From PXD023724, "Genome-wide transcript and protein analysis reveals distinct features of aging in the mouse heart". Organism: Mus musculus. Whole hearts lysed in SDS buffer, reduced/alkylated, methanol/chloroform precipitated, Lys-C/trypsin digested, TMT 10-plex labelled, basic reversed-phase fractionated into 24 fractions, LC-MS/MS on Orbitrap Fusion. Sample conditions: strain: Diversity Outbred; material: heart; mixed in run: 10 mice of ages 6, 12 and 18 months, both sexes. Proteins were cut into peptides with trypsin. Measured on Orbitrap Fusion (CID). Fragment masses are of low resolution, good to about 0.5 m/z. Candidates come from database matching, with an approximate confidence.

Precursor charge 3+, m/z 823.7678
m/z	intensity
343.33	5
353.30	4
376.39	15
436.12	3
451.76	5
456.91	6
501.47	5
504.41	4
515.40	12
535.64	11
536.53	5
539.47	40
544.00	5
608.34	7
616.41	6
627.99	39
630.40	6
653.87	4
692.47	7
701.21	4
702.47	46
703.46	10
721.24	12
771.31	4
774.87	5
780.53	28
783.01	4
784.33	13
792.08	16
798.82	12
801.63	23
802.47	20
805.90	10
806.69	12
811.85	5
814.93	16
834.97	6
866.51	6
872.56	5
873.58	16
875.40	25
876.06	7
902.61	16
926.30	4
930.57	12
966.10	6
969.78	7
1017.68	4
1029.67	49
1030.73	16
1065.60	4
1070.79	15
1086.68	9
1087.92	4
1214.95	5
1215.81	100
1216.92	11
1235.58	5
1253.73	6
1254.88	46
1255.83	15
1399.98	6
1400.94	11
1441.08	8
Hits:
#1 [TMT6plex]-VSAEN[Deamidated]AAGVGEPSPATVYYK[TMT6plex], fairly confident
Modifications: a TMT 6/10/11-plex tag on the N-terminus, deamidation on N5 and a TMT 6/10/11-plex tag on K20
Chemical formula: C105[13C]8H175N23[15N]2O36
Monoisotopic mass: 2468.2841 Da
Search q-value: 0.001
Organism: Mus musculus
Observed mass: 2468.282 Da
Fragment matches: 376.39 y1, 515.40 b9 2+, 539.47 y2, 544.00 b10 2+, 608.34 b11 2+, 616.41 b4, 627.99 y9 2+, 692.47 y10 2+, 702.47 y3, 703.46 y3 isotope, 721.24 y11 2+, 798.82 y13 2+, 801.63 y4, 873.58 b7, 902.61 y5, 930.57 b8, 966.10 b18 2+, 1029.67 b9, 1030.73 b9 isotope, 1070.79 y7, 1086.68 b10, 1215.81 b11, 1216.92 b11 isotope, 1254.88 y9, 1255.83 y9 isotope